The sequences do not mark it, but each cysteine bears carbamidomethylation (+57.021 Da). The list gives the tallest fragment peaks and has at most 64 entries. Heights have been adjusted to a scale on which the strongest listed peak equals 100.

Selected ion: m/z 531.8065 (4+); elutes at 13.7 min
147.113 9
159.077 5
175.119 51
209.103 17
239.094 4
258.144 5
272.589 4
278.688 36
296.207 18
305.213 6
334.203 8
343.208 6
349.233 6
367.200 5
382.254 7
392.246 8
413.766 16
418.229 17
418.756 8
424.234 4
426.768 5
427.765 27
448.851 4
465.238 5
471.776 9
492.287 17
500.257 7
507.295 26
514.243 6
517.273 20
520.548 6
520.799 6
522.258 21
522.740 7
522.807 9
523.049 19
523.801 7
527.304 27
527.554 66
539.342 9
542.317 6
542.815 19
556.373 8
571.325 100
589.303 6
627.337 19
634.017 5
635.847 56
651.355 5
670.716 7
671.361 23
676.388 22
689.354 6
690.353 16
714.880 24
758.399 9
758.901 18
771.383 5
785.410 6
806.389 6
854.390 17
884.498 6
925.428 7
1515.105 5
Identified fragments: {"y(1)": 175.12, "y(4)": 556.37, "y(4)++": 278.69, "y(5)++": 343.21, "y(7)++": 471.78, "y(8)++": 507.30, "y(9)++": 542.82, "y(10)++": 571.33, "y(11)++": 635.85, "y(11)+++": 424.23, "y(12)++": 671.36, "y(13)++": 714.88, "y(14)++": 758.40, "y(18)+++": 676.39, "b(3)": 382.25, "b(5)++": 305.21, "b(7)++": 392.25, "b(8)++": 427.77, "b(9)++": 492.29, "b(10)++": 520.80, "y(4)-NH3": 539.34, "y(5)-H2O++": 334.20, "y(11)-NH3++": 627.34, "b(5)-H2O++": 296.21, "b(8)-H2O++": 418.76, "precursor-H2O++++": 527.30, "precursor-NH3++++": 527.55, "internal SA": 159.08, "internal KE": 258.14}
Proposed sequence: PKRKVSSAEGAAKEEPKRR (prob. 99%)
Modifications: none | Precursor mass error: +2.1 ppm | Share of listed intensity explained: 66% | Cleavages seen: 13 of 18 | Protein: Non-histone chromosomal protein HMG-14 (HMGN1, P05114) | Location: 2-20 | Measured neutral mass: 2123.197 Da

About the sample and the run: Sample from Homo sapiens. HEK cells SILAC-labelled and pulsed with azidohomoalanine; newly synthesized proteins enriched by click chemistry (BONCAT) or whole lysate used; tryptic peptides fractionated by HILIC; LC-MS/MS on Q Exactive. Digestion was done with trypsin. Acquired with HCD fragmentation.